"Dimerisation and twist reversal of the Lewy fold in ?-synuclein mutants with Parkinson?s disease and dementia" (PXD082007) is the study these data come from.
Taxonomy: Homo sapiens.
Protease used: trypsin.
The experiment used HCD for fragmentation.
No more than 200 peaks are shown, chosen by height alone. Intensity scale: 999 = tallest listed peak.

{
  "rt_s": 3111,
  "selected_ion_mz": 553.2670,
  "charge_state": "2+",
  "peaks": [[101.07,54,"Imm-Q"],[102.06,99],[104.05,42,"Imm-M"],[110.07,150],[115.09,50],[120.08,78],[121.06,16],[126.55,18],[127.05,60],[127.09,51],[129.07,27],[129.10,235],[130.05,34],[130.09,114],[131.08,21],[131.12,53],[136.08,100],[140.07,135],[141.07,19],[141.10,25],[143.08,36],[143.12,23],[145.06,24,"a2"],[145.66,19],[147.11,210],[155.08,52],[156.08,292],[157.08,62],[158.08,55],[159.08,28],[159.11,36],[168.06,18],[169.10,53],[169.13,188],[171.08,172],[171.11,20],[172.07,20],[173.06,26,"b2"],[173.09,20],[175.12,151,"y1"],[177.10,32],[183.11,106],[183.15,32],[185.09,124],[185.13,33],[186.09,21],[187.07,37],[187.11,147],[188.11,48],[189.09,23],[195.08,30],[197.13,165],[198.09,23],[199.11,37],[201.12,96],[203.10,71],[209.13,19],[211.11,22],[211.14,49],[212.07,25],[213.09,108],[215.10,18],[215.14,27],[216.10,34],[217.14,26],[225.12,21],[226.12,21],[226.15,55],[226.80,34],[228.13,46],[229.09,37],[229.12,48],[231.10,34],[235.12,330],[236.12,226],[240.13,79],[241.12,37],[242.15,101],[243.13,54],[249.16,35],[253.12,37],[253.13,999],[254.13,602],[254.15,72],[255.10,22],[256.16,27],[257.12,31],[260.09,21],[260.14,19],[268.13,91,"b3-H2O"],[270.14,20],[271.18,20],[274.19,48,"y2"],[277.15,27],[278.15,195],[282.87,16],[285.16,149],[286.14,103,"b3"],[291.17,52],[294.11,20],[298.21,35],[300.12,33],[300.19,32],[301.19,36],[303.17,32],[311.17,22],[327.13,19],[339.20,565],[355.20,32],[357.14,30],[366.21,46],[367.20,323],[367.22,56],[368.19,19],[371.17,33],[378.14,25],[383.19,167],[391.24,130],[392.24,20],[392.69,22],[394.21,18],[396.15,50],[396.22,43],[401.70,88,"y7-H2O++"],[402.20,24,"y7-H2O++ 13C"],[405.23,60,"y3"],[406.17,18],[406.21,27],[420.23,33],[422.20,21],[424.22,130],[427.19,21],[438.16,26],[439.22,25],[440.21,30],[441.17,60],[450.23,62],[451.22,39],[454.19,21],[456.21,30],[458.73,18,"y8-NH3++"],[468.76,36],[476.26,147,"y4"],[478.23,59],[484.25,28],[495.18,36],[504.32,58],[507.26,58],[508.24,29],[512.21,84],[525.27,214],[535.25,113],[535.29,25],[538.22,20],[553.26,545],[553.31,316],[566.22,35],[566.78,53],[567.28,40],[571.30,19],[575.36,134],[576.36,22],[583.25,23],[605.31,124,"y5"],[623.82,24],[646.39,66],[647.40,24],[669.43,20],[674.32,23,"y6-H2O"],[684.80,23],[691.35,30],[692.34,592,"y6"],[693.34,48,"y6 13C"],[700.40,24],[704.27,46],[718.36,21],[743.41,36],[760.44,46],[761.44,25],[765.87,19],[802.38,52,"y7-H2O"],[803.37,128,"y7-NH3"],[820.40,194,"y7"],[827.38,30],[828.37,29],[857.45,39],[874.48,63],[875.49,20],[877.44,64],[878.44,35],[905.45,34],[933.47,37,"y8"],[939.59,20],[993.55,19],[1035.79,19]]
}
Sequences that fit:
1) GDLQSQ(deam)AMVR: almost certain
PTMs: deamidation on Q6; Molecular formula: C44H76N14O17S; Precursor error: -3.5 ppm; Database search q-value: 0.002; Source protein: Collagen alpha-1(XIV) chain (COL14A1, Q05707); Protein's organism: Homo sapiens; Precursor neutral mass: 1104.519 Da